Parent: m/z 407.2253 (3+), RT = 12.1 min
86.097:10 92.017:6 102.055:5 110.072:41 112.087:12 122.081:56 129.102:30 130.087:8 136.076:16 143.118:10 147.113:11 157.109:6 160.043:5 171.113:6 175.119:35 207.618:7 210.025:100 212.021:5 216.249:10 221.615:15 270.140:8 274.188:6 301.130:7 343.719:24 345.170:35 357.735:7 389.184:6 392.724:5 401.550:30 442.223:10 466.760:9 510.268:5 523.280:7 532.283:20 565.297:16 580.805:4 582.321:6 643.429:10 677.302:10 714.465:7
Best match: RMGPPVGGHRR [very high]
Molecular formula: C50H86N22O12S; Intensity explained: 40%; Cleavages seen: 7 of 10; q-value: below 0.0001; Protein match: Heterogeneous nuclear ribonucleoprotein L (HNRNPL, P14866); Organism: Homo sapiens; Observed mass: 1218.654 Da
What each peak is:
y1: 175.119
y5: 582.321
y9^2: 466.760
y10^2: 532.283
b3: 345.170
b4: 442.223
b4^2: 221.615
b5^2: 270.140
b10^2: 523.280
y1-18: 157.109
y5-17: 565.297
parent-17^3: 401.550
immonium H: 110.072
immonium R-17: 112.087

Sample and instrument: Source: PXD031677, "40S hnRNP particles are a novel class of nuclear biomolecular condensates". Species: Homo sapiens. Proteolysis was carried out with trypsin.